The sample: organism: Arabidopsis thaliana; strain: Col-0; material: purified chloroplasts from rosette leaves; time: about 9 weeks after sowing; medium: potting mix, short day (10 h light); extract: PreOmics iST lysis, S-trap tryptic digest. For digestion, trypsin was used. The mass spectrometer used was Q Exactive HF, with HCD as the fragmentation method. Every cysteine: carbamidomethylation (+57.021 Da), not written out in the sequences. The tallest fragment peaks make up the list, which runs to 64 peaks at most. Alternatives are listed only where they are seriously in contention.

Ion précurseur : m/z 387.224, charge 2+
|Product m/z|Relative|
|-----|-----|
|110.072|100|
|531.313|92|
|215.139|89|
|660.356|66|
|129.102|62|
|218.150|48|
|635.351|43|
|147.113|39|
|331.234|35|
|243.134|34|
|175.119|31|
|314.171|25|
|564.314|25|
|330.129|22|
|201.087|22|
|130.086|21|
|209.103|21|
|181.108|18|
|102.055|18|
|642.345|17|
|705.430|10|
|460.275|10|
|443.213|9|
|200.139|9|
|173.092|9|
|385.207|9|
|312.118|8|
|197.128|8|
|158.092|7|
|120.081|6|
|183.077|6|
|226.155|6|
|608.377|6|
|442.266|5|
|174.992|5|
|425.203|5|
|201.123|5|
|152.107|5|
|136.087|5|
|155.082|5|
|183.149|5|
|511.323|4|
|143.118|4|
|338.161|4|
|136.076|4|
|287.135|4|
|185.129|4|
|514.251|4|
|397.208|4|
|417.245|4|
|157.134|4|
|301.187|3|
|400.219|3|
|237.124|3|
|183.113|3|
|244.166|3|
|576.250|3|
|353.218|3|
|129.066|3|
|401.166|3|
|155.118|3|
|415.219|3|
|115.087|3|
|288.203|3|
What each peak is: 102.055 -> imm E, 129.102 -> y1-H2O, 130.086 -> y1-NH3, 147.113 -> y1, 157.134 -> internal LA-CO, 173.092 -> internal EA-CO, 183.077 -> internal EA-H2O, 185.129 -> internal LA, 200.139 -> y2-H2O, 201.087 -> internal EA, 201.123 -> y2-NH3, 215.139 -> a2, 218.150 -> y2, 243.134 -> b2, 312.118 -> internal EAE-H2O, 314.171 -> b3, 330.129 -> internal EAE, 331.234 -> y3, 385.207 -> internal AELA, 415.219 -> a4, 425.203 -> b4-H2O, 442.266 -> y4-H2O, 443.213 -> b4, 460.275 -> y4, 531.313 -> y5, 642.345 -> y6-H2O, 660.356 -> y6
Peptide candidates: {"LEAELAK": "90%"}
Mods: none
Molecular formula: C34H60N8O12
Theoretical neutral mass: 772.4331 Da
Matched intensity: 64%
Backbone bonds with an ion: 6 of 6
Observed mass: 772.433 Da